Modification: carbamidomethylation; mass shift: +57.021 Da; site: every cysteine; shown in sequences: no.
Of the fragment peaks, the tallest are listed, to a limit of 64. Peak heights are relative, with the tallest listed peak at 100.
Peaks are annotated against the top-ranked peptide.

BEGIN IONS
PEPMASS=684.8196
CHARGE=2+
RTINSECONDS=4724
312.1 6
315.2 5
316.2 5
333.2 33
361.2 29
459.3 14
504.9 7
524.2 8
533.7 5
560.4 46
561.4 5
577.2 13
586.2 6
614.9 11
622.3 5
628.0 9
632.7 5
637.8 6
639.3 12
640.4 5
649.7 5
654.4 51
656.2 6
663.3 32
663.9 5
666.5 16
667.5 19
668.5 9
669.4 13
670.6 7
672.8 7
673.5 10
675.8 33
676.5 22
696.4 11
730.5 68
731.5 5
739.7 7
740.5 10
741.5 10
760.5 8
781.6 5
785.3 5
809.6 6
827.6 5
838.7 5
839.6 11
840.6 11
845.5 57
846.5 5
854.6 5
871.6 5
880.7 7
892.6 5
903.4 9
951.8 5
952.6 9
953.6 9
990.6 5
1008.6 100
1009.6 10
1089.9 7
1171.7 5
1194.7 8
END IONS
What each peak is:
- 459.3: y3
- 560.4: y4
- 673.5: y5
- 730.5: y6
- 845.5: y7
- 1008.6: y8
- 504.9: y8++
- 1171.7: y9
- 614.9: y10++
- 361.2: b3
- 524.2: b4
- 639.3: b5
- 696.4: b6
- 809.6: b7
- 1194.7: b10
- 990.6: y8-H2O
- 622.3: b5-NH3
- 333.2: a3
- 675.8: prec-H2O++
- 561.4: y4 13C
- 640.4: b5 13C
- 731.5: y6 13C
- 846.5: y7 13C
- 1009.6: y8 13C
Suggested sequence: [Delta:H(2)C(2)]-NGYYDGITFHR - 90%
PTMs: an acetaldehyde adduct on the N-terminus | Calculated monoisotopic mass: 1367.6258 Da | Intensity explained: 56% | Bonds covered: 9 of 10 | Protein: Putative peptidyl-prolyl cis-trans isomerase (SAV0954, Q99VD4) | Residues: 49-59 | Species: Staphylococcus aureus | Residues the ladder does not order: F9-H10

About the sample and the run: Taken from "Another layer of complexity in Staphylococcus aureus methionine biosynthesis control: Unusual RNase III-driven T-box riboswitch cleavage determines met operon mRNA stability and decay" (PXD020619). Sample from Staphylococcus aureus subsp. aureus str. Newman. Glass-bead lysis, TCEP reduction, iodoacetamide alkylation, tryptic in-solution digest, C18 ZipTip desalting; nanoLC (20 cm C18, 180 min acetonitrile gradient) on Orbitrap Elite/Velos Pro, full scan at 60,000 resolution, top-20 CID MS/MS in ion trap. For digestion, trypsin was used. Precursor fragmentation: CID. Fragment masses are of low resolution, good to about 0.5 m/z.